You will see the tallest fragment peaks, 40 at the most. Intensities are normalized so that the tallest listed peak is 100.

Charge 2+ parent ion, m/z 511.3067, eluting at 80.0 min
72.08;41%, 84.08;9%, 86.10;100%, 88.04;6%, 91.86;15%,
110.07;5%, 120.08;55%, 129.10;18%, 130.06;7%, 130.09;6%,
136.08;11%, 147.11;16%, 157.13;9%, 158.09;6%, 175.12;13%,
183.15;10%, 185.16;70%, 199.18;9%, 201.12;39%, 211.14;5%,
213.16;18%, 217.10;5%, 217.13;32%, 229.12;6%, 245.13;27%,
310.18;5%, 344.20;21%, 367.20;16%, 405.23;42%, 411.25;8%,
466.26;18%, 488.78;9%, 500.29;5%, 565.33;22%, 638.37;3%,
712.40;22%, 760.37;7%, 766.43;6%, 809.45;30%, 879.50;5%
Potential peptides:
  VLPFVVGYK, probability 99%
Modifications: none | Chemical formula: C52H80N10O11 | Calculated mass: 1020.6008 Da | Precursor error: -1.9 ppm | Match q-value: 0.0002 | Observed mass: 1020.599 Da | Residues whose order the peaks leave open: V1-L2
Interpreted peaks: 86.10: imm(L/I); 185.16: a2; 120.08: imm(F); 405.23: y7(2+); 72.08: imm(V); 217.13: PF-CO internal; 809.45: y7; 245.13: PF internal; 712.40: y6; 565.33: y5; 344.20: PFV internal; 129.10: y1-H2O; 213.16: b2; 466.26: y4; 367.20: y3; 147.11: y1; 136.08: imm(Y); 183.15: LP-CO internal; 84.08: imm(K-NH3); 130.09: y1-NH3; 310.18: y2; 500.29: PFVVG internal; 211.14: LP internal

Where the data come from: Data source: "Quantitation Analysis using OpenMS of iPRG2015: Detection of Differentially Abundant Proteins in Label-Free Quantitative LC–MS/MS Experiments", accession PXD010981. The material is from Saccharomyces cerevisiae. Benchmark study testing how statistical analysis affects the detection of differentially abundant proteins in label-free LC-MS/MS. Four samples with a constant yeast tryptic digest background were spiked with six proteins at different known amounts, and each sample was analysed in three acquisitions. This project holds the OpenMS analysis exported to mzTab. The sample: strain: S288c (ATCC 204508); material: tryptic digest of whole cells with spiked-in protein digests; spike-in mixture: sample 1. Proteins were proteolysed with trypsin. Instrument: Q Exactive (fragmentation by HCD).